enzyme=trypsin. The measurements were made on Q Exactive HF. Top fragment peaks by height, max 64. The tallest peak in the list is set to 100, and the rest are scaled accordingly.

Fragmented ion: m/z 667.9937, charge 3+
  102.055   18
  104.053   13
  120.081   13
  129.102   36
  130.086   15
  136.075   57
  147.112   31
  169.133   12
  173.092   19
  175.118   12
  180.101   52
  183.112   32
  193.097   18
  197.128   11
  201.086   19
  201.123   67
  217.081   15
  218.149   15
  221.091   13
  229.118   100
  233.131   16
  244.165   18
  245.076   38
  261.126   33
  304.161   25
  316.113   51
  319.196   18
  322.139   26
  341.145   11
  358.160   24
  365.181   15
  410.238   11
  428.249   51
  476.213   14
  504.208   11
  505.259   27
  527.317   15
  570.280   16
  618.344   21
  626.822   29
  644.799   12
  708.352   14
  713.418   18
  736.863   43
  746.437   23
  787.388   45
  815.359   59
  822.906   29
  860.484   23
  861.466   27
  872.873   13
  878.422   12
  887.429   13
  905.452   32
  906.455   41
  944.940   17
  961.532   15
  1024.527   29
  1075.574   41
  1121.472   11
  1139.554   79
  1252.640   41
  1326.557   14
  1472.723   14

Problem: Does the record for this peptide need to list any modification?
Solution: Reportable modification: yes; deamidation on N2.

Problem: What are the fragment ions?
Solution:
147.112: y(1)
218.149: y(2)
319.196: y(3)
505.259: y(5)
618.344: y(6)
746.437: y(7)
861.466: y(8)
1024.527: y(9)
1139.554: y(10)
570.280: y(10) 2+
1252.640: y(11)
626.822: y(11) 2+
708.352: y(12) 2+
1472.723: y(13)
736.863: y(13) 2+
787.388: y(14) 2+
822.906: y(15) 2+
887.429: y(16) 2+
944.940: y(17) 2+
229.118: b(2)
358.160: b(3)
129.102: y(1)-H2O
130.086: y(1)-NH3
878.422: y(16)-H2O 2+
201.123: a(2)
173.092: internal AT
193.097: internal GY-CO
201.086: internal EA
217.081: internal N[Deamidated]E-CO
221.091: internal GY
245.076: internal N[Deamidated]E
316.113: internal N[Deamidated]EA
322.139: internal TGY
428.249: internal KLGE
102.055: E immonium
136.075: Y immonium

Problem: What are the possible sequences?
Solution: LN[Deamidated]EATGYIDYDKLGETAK
Confidence: 99%
Other possibilities: none found

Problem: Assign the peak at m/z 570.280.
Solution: The ion at m/z 570.280 is y(10) 2+, corresponding to the last 10 residues (DYDKLGETAK), charge 2+.

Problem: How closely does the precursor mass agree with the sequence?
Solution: By calculation the m/z is 667.9932, which means an error of +0.7 ppm.

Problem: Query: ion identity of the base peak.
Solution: That peak, m/z 229.118, is b(2): the first 2 residues (LN), charge 1+.

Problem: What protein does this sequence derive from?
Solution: Serine hydroxymethyltransferase (LOC116295461, A0A6P8HUZ8, Actinia tenebrosa), residues 187 to 204.